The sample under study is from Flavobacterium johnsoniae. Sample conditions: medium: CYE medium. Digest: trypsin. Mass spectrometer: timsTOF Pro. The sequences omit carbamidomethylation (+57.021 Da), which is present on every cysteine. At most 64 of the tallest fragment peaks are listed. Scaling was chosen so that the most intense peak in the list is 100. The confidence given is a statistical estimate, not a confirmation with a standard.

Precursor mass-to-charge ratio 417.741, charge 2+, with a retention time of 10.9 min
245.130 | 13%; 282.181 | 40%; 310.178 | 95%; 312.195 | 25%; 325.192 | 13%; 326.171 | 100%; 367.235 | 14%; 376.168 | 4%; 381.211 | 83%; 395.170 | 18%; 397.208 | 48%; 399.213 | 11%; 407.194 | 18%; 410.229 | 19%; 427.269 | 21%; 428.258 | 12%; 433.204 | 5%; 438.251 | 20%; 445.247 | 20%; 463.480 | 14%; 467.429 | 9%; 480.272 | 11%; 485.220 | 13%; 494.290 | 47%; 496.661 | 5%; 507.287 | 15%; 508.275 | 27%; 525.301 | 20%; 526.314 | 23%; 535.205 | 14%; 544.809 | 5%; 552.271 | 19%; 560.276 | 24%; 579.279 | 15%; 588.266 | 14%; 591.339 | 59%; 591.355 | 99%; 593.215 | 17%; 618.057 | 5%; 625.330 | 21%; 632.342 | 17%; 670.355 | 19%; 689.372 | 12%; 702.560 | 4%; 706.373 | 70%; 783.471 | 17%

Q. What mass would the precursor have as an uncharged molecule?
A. M = (m/z − 1.00728) × 2 = 833.467 Da.

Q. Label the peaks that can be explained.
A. internal PIA 282.181, y2 310.178, internal DPI 326.171, y3 381.211, internal DPIA 397.208, y4 494.290, b5-H2O 507.287, b5-NH3 508.275, b5 525.301, y5 591.355, b6-H2O 670.355, y6 706.373

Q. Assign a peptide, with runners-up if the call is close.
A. {"KDPIAYK": "very high"}

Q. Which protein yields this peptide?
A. DUF3857 domain-containing protein (SAMN05444388_101365, A0A1M5GDM5), residues 195 to 201.

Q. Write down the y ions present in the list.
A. y2, y3, y4, y5 and y6.

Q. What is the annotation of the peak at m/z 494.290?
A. m/z 494.290 corresponds to y4, i.e. the last 4 residues (IAYK), charge 1+.

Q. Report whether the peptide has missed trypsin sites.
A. Missed cleavages: 1; C-terminal to K1.